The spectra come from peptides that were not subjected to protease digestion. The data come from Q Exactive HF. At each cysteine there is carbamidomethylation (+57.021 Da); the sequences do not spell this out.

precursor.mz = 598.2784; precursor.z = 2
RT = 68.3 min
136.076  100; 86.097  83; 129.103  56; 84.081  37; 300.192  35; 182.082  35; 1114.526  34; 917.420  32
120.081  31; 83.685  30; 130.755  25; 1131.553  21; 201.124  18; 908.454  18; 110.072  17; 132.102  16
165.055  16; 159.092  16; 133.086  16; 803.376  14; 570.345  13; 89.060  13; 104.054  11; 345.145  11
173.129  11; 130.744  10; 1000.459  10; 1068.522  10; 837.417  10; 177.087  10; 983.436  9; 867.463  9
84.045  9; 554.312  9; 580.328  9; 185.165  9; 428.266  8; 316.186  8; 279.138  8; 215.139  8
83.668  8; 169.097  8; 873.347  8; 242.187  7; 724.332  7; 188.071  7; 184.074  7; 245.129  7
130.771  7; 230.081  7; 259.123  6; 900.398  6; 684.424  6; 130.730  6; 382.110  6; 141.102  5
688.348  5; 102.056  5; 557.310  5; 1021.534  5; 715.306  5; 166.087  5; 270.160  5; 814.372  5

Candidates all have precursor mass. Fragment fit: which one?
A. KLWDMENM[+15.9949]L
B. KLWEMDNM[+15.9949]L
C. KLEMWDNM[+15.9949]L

Candidate B, KLWEMDNM[+15.9949]L.

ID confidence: 99%
Identified fragments: {"Imm-L/I": 86.097, "Imm-K-NH3": 84.081, "b7": 917.420, "y1": 132.102, "Imm-W": 159.092, "b6": 803.376, "Imm-M": 104.054, "b8-CH4SO": 1000.459, "Imm-E-H2O": 84.045, "b3": 428.266, "y2": 279.138, "y2-CH4SO": 215.139, "b2": 242.187, "b7-NH3": 900.398, "b5": 688.348, "Imm-E": 102.056, "b4": 557.310}